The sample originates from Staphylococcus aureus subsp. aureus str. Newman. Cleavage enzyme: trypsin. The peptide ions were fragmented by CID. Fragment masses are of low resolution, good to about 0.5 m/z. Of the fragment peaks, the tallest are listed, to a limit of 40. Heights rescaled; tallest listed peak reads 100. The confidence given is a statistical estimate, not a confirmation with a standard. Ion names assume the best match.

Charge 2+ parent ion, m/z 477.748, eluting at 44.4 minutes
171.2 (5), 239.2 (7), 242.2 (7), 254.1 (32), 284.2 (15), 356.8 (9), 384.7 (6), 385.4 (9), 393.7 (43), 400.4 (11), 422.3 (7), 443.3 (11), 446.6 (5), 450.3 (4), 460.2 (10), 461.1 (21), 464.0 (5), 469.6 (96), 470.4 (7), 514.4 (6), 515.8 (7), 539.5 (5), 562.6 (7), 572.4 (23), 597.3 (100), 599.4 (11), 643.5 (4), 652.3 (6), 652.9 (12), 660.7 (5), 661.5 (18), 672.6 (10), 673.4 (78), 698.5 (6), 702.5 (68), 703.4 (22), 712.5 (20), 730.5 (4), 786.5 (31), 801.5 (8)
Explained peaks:
y2: 254.1
y6++: 356.8
precursor-NH3++: 469.6
b5: 572.4
y5: 597.3
y6: 712.5
Call: IEDVDEVK(+8) (prob. 95%)
Chemical formula: C34[13C]6H67N7[15N]2O17
Calculated monoisotopic mass: 953.4797 Da
Share of listed intensity explained: 37%
Bonds covered: 4 of 7
Protein match: GTP cyclohydrolase 1 type 2 homolog (SAV1559, P67272)
Protein positions: 190-197
Taxon: Staphylococcus aureus
Observed mass: 953.481 Da
Residues the ladder does not order: I1-E2, V4-D5, V7-K8